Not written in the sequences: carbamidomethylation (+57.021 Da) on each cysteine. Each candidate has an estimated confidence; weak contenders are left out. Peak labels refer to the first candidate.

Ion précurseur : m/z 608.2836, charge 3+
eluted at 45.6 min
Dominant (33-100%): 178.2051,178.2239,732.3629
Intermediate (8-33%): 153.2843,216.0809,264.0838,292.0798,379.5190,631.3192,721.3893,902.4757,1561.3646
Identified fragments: 732.3629 y7, 631.3192 y6, 902.4757 y9, 264.0838 a2, 292.0798 b2
Top hit: CMVCQK(gg)GLTGQAEAR (prob. 0.90)
PTMs: a diglycine remnant of ubiquitin on K6
Formula: C71H123N25O25S3
Calculated monoisotopic mass: 1821.8284 Da
Intensity explained: 40%
Protein match: Ubiquitin thioesterase OTU1 (YOD1, Q5VVQ6)
Position in protein: 320-334
Protein's organism: Homo sapiens
Precursor neutral mass: 1821.829 Da
Residues the ladder does not order: C1-M2, V3-K6, G7-L8, G10-R15

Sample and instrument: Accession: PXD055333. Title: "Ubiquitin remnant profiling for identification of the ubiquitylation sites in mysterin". The sample derives from Homo sapiens. Conditions of this sample: strain: HEK293T; material: cells; genotype: mysterin RING finger and ATPase mutant (H4014N/K2426A/K2775A) overexpression; extract: K-ε-GG ubiquitin remnant peptide enrichment. Protein cleavage by trypsin. The instrument was Orbitrap Fusion Lumos, and the fragmentation method was HCD.